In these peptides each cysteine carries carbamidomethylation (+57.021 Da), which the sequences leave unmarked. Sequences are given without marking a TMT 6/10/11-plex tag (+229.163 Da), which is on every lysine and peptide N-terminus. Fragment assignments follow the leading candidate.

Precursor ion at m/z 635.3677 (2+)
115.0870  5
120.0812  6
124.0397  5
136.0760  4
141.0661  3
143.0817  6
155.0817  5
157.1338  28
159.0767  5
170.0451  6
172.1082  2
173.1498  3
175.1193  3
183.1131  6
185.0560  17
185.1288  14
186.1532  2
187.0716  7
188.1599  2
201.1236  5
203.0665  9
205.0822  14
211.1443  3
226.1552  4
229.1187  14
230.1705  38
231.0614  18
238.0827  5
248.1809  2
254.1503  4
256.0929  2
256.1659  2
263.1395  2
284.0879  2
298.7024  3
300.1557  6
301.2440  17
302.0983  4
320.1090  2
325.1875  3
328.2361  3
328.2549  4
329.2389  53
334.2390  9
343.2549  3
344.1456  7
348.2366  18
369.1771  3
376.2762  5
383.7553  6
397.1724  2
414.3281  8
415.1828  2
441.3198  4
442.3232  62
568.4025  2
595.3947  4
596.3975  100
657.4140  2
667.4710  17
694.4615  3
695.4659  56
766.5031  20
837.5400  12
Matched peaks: [(205.0822, "y2 +DA"), (320.1090, "y3 +D"), (329.2389, "b1 +V"), (442.3232, "b2 +L"), (596.3975, "b4 +PG"), (695.4659, "b5 +V"), (766.5031, "b6 +A"), (837.5400, "b7 +A"), (187.0716, "y2-H2O"), (302.0983, "y3-H2O"), (415.1828, "y4-H2O"), (301.2440, "a1"), (414.3281, "a2"), (568.4025, "a4"), (667.4710, "a5"), (115.0870, "internal-AA-CO"), (143.0817, "internal-AA"), (155.0817, "internal-PG"), (157.1338, "internal-AL-CO"), (185.1288, "internal-AL"), (201.1236, "internal-LD-CO"), (203.0665, "internal-DD-CO"), (211.1443, "internal-LP"), (229.1187, "internal-LD"), (231.0614, "internal-DD"), (254.1503, "internal-PGV"), (256.1659, "internal-AAL"), (300.1557, "internal-ALD"), (325.1875, "internal-PGVA"), (344.1456, "internal-LDD"), (230.1705, "intact tag")]
Candidate: VLPGVAALDDA (confidence 99%)
Mods: only the fixed ones; Molecular formula: C54[13C]4H97N12[15N]O18; Calculated monoisotopic mass: 1268.7179 Da; Mass error: +2.3 ppm; Cleavages seen: 8 of 10; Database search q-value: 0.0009; Precursor neutral mass: 1268.721 Da; Stretches of unproven order: P3-G4, D10-A11

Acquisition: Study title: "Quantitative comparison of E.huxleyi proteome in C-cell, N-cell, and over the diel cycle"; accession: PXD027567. The sample was sourced from Emiliania huxleyi. Proteolytic enzyme: trypsin. Note that the data were acquired on Q Exactive HF with HCD fragmentation.